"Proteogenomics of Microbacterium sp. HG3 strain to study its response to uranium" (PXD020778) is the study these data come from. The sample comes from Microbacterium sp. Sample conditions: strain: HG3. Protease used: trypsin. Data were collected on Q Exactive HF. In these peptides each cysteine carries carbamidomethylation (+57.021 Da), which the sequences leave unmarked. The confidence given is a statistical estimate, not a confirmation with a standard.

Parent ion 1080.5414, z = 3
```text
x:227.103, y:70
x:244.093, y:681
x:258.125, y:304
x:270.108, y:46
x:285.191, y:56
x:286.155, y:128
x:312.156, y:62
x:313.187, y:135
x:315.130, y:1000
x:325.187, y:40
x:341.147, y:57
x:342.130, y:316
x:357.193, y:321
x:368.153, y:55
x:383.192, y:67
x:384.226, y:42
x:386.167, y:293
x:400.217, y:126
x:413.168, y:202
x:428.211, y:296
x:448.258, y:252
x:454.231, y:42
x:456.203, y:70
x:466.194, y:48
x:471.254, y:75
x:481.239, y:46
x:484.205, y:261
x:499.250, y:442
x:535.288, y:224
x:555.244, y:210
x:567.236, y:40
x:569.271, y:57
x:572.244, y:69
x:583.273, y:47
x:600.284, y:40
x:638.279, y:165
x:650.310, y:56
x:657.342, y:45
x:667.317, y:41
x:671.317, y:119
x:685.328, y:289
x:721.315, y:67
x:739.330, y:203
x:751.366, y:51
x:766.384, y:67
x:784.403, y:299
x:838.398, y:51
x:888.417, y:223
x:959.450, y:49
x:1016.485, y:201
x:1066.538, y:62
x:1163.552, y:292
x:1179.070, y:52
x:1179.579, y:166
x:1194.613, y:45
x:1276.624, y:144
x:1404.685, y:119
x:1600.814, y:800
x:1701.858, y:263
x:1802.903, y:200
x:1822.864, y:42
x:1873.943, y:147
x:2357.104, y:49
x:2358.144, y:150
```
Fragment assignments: y(4) (448.258), y(5) (535.288), y(6) (650.310), y(7) (751.366), y(8) (888.417), y(9) (959.450), y(10) (1016.485), y(11) (1163.552), y(12) (1276.624), y(13) (1404.685), y(15) (1600.814), y(16) (1701.858), y(17) (1802.903), y(18) (1873.943), y(23) (2357.104), y(23)^2 (1179.070), b(3) (244.093), b(4) (315.130), b(5) (428.211), b(6) (499.250), b(7) (685.328), b(8) (784.403), b(6)-18 (481.239), b(7)-18 (667.317), b(8)-18 (766.384), a(5) (400.217), a(6) (471.254), int(PE) (227.103), int(AW) (258.125), int(WV) (286.155), int(GAAI) (313.187), int(PVQ) (325.187), int(PED) (342.130), int(AWV) (357.193), int(PEDA) (413.168), int(PEDAA) (484.205), int(PEDAAA) (555.244)
Assignment: DGAAIAWVVPEDAAATTPVQIFGAHTDSPGFK
Probability correct: 0.99
Not ruled out: none in contention
Precursor error: +2.7 ppm | Explained intensity: 79% | Backbone bonds with an ion: 21 of 31 | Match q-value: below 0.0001 | Precursor neutral mass: 3238.602 Da